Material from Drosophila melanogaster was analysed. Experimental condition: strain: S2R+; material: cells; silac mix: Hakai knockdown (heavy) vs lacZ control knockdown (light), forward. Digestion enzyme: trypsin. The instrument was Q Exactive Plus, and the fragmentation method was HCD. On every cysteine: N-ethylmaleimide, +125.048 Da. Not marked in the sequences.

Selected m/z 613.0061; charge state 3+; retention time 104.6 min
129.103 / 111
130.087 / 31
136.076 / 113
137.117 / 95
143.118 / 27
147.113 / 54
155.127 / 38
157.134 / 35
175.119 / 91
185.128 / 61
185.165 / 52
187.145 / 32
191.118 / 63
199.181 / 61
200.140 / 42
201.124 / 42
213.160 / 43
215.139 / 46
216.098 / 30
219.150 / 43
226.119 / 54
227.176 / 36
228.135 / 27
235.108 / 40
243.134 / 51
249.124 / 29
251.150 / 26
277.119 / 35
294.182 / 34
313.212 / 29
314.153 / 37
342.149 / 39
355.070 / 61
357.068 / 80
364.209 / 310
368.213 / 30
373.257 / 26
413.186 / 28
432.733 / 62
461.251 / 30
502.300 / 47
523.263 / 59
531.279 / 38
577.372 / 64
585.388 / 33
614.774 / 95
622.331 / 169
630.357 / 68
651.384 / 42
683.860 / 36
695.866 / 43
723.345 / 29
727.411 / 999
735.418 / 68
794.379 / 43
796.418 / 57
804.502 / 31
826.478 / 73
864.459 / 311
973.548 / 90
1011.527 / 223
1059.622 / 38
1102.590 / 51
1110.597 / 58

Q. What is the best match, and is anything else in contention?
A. LHSGQVLEFVPQEVVR
Confidence in the match: firm

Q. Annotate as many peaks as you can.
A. y1 = 175.119, y3 = 373.257, y4 = 502.300, y5 = 630.357, y6 = 727.411, y6++ = 364.209, y7 = 826.478, y8 = 973.548, y9 = 1102.590, b2 = 251.150, b5 = 523.263, b6 = 622.331, b7 = 735.418, b7++ = 368.213, b8 = 864.459, b8++ = 432.733, b9 = 1011.527, b10 = 1110.597, int(VL-CO) = 185.165, int(QV-CO) = 200.140, int(VL) = 213.160, int(LE-CO) = 215.139, int(PQ) = 226.119, int(QV) = 228.135, int(LE) = 243.134, int(EF-CO) = 249.124, int(EF) = 277.119

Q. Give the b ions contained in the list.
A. b2, b5, b6, b7, b8, b9 and b10.

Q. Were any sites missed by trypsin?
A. None present.